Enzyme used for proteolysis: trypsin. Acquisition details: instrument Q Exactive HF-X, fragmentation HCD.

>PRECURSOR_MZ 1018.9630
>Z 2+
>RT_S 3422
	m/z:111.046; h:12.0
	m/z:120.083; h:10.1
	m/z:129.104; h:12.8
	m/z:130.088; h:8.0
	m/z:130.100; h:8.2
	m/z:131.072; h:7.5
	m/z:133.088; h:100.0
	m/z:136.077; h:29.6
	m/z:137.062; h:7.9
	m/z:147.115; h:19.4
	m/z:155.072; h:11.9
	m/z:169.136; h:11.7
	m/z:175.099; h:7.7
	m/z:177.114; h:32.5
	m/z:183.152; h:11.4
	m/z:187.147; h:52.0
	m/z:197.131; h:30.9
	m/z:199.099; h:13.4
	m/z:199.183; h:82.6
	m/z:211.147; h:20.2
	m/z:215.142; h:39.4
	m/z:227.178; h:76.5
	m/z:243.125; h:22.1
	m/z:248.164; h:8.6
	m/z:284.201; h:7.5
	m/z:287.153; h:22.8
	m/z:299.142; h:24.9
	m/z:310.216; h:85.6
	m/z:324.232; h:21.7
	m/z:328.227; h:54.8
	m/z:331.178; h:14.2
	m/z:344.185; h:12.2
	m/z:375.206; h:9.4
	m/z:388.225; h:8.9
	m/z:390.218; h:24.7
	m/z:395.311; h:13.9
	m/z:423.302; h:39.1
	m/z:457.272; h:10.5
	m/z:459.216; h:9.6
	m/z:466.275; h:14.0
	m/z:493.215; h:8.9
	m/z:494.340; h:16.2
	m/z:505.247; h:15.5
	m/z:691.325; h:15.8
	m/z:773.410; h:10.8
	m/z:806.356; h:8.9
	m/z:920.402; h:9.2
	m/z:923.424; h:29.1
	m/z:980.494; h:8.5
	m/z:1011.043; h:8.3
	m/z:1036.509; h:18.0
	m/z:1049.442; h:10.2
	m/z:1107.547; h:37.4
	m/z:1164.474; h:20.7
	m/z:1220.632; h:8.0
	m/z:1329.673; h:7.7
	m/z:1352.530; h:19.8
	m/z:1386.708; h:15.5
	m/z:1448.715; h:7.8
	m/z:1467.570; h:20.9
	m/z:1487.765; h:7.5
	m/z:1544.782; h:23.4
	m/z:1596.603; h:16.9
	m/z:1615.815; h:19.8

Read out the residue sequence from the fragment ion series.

A precursor at m/z 1018.9630 with charge 2+ means a neutral mass of 2035.911 Da.

y series, read from the C-terminus, beginning at water plus a proton (19.018):
y1 147.115: +128.097 = K
y3 390.218: +243.103 = a gap that could be D + K, or D + Q, or E + N, or G + W
y4 505.247: +115.029 = D
y5 691.325: +186.078 = W
y6 806.356: +115.031 = D
y7 920.402: +114.046 = N
y8 1049.442: +129.040 = E
y9 1164.474: +115.032 = D
y11 1352.530: +188.056 = a gap that could be G + M
y12 1467.570: +115.040 = D
y13 1596.603: +129.033 = E
The whole peptide (MH+) lies 440.32 above the last y ion, matching residues left unassigned

From the N-terminus, the b series, with one proton (1.007) as its origin:
b2 227.178: +226.171 = maybe L/I + L/I
b3 328.227: +101.049 = T

The complement of y 1596.603 lies 113.10 from b 328.227: L/I

Result: <226.171>TLED<188.056>DENDWD<243.103>K, incomplete where a mass is shown. L = Leu or Ile.

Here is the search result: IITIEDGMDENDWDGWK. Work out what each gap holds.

II accounts for the 226.171 gap (calc. 226.168).
GM accounts for the 188.056 gap (calc. 188.062).
GW accounts for the 243.103 gap (calc. 243.101).
Whole peptide: calculated 2035.883 Da, measured 2035.911.

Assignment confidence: firm, 99%
Fragment ions: 129.104 y1-H2O; 130.088 y1-NH3; 147.115 y1; 199.183 a2; 227.178 b2; 310.216 b3-H2O; 328.227 b3; 344.185 internal-TIE; 390.218 y3; 423.302 b4-H2O; 457.272 internal-ITIE; 459.216 internal-TIED; 505.247 y4; 691.325 y5; 806.356 y6; 920.402 y7; 1049.442 y8; 1164.474 y9; 1352.530 y11; 1467.570 y12; 1596.603 y13